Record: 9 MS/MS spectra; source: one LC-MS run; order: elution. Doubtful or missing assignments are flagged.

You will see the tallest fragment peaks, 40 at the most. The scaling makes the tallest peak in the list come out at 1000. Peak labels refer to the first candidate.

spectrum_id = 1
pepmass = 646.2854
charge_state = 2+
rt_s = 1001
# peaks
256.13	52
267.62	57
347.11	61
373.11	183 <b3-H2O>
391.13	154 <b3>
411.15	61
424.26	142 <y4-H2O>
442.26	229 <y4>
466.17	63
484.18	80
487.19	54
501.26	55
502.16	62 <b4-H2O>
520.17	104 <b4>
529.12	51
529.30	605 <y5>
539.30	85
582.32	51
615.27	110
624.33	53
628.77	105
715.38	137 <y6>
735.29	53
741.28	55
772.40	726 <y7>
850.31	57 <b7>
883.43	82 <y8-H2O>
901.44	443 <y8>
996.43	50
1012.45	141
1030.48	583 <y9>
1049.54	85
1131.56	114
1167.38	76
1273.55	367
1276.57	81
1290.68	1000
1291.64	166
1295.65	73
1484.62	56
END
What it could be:
#1 C[Carbamidomethyl]TEEGWSPTPK (confident, 99%)

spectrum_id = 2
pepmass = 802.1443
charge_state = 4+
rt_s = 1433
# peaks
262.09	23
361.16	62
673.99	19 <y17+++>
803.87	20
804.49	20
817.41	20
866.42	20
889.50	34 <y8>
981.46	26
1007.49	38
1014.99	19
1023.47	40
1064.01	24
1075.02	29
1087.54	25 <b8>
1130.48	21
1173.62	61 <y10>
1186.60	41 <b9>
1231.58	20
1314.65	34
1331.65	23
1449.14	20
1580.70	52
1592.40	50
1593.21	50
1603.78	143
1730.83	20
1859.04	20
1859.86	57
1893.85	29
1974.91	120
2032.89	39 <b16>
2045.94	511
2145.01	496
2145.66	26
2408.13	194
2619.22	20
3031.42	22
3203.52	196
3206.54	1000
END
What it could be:
#1 [Carbamidomethyl]-GKWERPFEVKDTEEEDFHVDQVTTVK (doubtful, 15%)
#2 GK[Carbamidomethyl]WERPFEVKDTEEEDFHVDQVTTVK (doubtful, 10%)
#3 GKWE[Carbamidomethyl]RPFEVKDTEEEDFHVDQVTTVK (doubtful, 5%)
#4 GKWERPFE[Carbamidomethyl]VKDTEEEDFHVDQVTTVK (doubtful, 5%)

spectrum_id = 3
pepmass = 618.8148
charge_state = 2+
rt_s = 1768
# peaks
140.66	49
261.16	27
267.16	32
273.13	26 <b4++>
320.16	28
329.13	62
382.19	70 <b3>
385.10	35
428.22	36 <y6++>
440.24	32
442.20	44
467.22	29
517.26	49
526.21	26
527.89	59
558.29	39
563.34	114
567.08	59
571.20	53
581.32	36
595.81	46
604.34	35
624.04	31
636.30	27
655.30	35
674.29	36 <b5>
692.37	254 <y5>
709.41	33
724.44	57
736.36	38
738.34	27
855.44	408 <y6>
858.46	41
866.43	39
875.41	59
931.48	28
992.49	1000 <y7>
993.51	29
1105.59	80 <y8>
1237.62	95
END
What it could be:
#1 MLHYEFLQR (confident, 98%)

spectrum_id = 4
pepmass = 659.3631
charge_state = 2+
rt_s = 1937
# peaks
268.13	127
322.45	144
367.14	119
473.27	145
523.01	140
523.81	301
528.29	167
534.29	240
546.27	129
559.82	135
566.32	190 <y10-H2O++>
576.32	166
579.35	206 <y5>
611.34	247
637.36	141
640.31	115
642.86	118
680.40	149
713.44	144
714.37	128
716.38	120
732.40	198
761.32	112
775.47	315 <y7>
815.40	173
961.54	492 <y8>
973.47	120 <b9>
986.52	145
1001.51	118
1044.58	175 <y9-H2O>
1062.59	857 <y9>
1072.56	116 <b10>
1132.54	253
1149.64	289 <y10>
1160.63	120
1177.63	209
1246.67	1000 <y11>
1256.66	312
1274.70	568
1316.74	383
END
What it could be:
#1 APSTWLT[Dehydrated]AYVVK (tentative, 55%)

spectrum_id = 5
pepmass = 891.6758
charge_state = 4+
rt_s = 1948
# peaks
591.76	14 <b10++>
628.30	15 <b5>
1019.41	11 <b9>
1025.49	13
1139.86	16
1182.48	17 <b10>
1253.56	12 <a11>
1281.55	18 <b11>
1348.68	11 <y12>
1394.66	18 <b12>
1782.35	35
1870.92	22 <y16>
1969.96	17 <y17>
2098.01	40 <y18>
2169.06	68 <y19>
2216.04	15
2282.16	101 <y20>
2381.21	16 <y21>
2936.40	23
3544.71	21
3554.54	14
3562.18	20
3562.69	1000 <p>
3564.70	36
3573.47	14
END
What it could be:
#1 VYDLHGSC[Carbamidomethyl]SYVLAQVC[Carbamidomethyl]HPKPGDEDFSIVLEK at M+1 (leaning, 65%)
#2 VYDLHGSC[Carbamidomethyl]SYVLAQ[Deamidated]VC[Carbamidomethyl]HPKPGDEDFSIVLEK (doubtful, 25%)

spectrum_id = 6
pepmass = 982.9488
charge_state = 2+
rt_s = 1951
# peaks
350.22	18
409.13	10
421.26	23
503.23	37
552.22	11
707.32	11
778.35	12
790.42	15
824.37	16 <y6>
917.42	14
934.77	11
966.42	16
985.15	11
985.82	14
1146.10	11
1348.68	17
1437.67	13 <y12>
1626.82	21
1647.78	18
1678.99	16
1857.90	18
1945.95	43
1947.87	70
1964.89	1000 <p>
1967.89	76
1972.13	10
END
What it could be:
#1 HQDFN[Deamidated]SAVQLVENFC[Carbamidomethyl]R (doubtful, 25%)
#2 HQDFNSAVQ[Deamidated]LVENFC[Carbamidomethyl]R (doubtful, 20%)

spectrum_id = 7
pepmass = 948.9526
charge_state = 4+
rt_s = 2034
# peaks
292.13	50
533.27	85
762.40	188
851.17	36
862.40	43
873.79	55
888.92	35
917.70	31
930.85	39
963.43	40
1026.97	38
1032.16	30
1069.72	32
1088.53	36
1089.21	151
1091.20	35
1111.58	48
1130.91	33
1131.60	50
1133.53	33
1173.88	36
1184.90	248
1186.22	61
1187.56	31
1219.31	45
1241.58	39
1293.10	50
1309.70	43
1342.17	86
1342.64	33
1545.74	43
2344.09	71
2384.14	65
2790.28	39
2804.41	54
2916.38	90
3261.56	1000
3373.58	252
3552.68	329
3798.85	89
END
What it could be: unassigned

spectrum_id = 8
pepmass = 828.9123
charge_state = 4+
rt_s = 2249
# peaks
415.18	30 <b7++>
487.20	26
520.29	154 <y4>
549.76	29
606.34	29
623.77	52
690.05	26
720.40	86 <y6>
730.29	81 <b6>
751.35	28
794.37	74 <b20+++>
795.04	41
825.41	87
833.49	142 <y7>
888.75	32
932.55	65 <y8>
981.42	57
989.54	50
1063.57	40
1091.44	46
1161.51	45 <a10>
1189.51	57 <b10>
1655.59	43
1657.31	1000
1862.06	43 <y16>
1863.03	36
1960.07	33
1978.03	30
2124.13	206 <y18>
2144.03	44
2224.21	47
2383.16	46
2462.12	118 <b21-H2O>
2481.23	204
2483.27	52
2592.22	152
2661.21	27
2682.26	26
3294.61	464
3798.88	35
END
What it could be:
#1 SC[Carbamidomethyl]RPNDVTC[Carbamidomethyl]VFDPVHTISH[Carbamidomethyl]TVISLPTFR (doubtful, 15%)
#2 SC[Carbamidomethyl]RPNDVTC[Carbamidomethyl]VFDPVH[Carbamidomethyl]TISHTVISLPTFR (doubtful, 15%)

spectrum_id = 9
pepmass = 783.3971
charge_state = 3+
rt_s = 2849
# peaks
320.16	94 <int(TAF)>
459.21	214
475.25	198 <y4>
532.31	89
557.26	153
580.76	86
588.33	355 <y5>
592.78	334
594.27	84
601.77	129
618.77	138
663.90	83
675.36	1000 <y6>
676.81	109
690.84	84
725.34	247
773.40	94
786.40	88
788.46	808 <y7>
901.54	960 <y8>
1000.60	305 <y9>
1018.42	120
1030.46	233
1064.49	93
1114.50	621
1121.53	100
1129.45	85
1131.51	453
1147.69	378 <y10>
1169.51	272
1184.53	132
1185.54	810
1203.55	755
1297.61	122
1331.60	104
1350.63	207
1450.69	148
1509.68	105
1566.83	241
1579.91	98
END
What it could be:
#1 N[Ammonia-loss]NNEKDM[Oxidation]ALTAFVLISLQEAK (doubtful, 10%)
#2 NN[Ammonia-loss]NEKDM[Oxidation]ALTAFVLISLQEAK (doubtful, 10%)
#3 NNN[Ammonia-loss]EKDM[Oxidation]ALTAFVLISLQEAK (doubtful, 10%)

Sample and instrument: Sample source (organism): Homo sapiens. The sample was digested using trypsin. The experiment used maXis as its mass spectrometer.